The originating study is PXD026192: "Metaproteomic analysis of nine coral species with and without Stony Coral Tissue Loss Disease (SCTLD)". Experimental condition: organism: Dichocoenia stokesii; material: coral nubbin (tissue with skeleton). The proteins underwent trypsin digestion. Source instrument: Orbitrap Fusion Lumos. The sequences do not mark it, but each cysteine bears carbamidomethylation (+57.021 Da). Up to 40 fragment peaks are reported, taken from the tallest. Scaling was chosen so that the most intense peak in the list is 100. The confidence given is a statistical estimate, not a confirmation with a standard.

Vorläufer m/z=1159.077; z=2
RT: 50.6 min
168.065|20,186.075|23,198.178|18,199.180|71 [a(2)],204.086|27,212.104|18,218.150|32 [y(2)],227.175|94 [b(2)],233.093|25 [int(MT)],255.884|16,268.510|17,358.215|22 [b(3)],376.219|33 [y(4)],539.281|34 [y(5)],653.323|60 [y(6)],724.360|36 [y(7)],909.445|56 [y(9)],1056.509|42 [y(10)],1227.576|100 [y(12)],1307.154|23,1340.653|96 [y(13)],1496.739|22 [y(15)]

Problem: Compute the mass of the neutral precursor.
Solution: In daltons, 2316.139, from (m/z − 1.00728) × 2.

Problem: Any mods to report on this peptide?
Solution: No, nothing to report.

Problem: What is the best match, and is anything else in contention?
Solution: IIMTSSTSGVLGNFGQANYSAAK, very high, 99%

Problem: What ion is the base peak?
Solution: The ion y(12) accounts for m/z 1227.576: the last 12 residues (GNFGQANYSAAK), charge 1+.